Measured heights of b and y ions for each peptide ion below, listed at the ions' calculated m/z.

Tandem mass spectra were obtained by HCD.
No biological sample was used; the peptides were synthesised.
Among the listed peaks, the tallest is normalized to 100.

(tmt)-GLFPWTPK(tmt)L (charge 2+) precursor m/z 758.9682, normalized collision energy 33
287.192 , 20 <b1>
400.276 , 71 <b2>
485.800 , 3 <y6++>
489.360 , 3 <y2>
547.344 , 100 <b3>
559.334 , 3 <y7++>
586.413 , 79 <y3>
644.397 , 3 <b4>
687.460 , 16 <y4>
693.421 , 15 <b8++>
830.476 , 6 <b5>
873.540 , 3 <y5>
931.524 , 13 <b6>
970.592 , 34 <y6>
1117.661 , 7 <y7>
1230.745 , 1 <y8>

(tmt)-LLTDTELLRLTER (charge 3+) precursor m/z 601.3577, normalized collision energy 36
175.119 , 52 <y1>
304.162 , 3 <y2>
337.701 , 2 <y5++>
343.254 , 15 <b1>
394.243 , 2 <y6++>
405.209 , 6 <y3>
450.785 , 28 <y7++>
456.338 , 13 <b2>
515.306 , 2 <y8++>
518.293 , 16 <y4>
557.386 , 8 <b3>
565.830 , 100 <y9++>
623.344 , 3 <y10++>
642.890 , 8 <b9++>
672.413 , 54 <b4>
673.867 , 8 <y11++>
674.394 , 4 <y5>
699.432 , 3 <b10++>
730.409 , 14 <y12++>
749.956 , 5 <b11++>
773.461 , 11 <b5>
814.477 , 26 <b12++>
902.503 , 21 <b6>
1015.587 , 5 <b7>

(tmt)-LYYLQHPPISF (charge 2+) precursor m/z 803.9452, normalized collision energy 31
253.118 , 2 <y2>
343.254 , 5 <b1>
463.255 , 8 <y4>
506.318 , 6 <b2>
524.295 , 16 <b6++>
560.308 , 100 <y5>
572.821 , 9 <b7++>
621.348 , 1 <b8++>
669.381 , 14 <b3>
677.890 , 13 <b9++>
697.367 , 4 <y6>
721.406 , 5 <b10++>
782.465 , 21 <b4>
910.524 , 80 <b5>
1047.583 , 55 <b6>
1264.636 , 1 <y10>

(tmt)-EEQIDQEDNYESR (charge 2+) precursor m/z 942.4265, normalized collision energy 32
175.119 , 23 <y1>
262.151 , 61 <y2>
359.213 , 36 <b1>
391.194 , 5 <y3>
488.255 , 41 <b2>
554.257 , 7 <y4>
616.314 , 42 <b3>
668.300 , 100 <y5>
729.398 , 34 <b4>
783.327 , 19 <y6>
844.425 , 99 <b5>
912.369 , 9 <y7>
972.484 , 15 <b6>
1040.428 , 70 <y8>
1101.526 , 15 <b7>
1155.455 , 23 <y9>
1216.553 , 48 <b8>
1268.539 , 12 <y10>
1330.596 , 11 <b9>
1396.598 , 12 <y11>
1493.659 , 6 <b10>
1525.640 , 13 <y12>
1622.702 , 12 <b11>
1709.734 , 6 <b12>

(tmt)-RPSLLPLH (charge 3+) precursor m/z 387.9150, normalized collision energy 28
156.077 , 76 <y1>
193.639 , 2 <b1++>
269.161 , 2 <y2>
285.682 , 2 <b3++>
342.224 , 6 <b4++>
366.214 , 6 <y3>
386.271 , 1 <b1>
398.766 , 43 <b5++>
447.292 , 100 <b6++>
479.298 , 2 <y4>
503.834 , 71 <b7++>
683.440 , 3 <b4>
796.524 , 18 <b5>